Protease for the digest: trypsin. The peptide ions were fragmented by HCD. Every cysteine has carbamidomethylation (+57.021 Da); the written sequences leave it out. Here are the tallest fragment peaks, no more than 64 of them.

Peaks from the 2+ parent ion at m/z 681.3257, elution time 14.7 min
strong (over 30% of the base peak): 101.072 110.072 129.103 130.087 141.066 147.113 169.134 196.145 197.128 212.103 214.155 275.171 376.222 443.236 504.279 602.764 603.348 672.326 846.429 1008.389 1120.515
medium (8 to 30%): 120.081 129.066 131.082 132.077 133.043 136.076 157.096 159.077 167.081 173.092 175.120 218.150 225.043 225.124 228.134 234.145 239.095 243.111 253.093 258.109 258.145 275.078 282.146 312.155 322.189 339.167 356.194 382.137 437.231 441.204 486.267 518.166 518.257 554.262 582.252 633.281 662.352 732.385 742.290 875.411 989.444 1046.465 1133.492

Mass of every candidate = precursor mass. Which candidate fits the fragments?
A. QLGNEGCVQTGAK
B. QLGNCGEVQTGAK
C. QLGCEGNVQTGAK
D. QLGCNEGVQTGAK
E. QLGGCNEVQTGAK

Answer: E (QLGGCNEVQTGAK).

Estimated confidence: 90%
Fragment assignments:
101.07: a1+
129.07: GA internal
129.10: y1-H2O+
130.09: y1-NH3+
131.08: TG-CO internal
133.04: immonium C(cam)
141.07: TG-H2O internal
147.11: y1+
159.08: TG internal
214.16: a2+
218.15: y2+
225.12: b2-NH3+
228.13: VQ internal
258.15: y3-NH3+
275.17: y3+
282.15: b3-NH3+
339.17: b4-NH3+
356.19: b4+
376.22: y4+
486.27: y5-H2O+
504.28: y5+
603.35: y6+
672.33: p-H2O++
732.39: y7+
742.29: b7-NH3+
846.43: y8+
989.44: y9-NH3+
1046.47: y10-NH3+
1120.52: y11+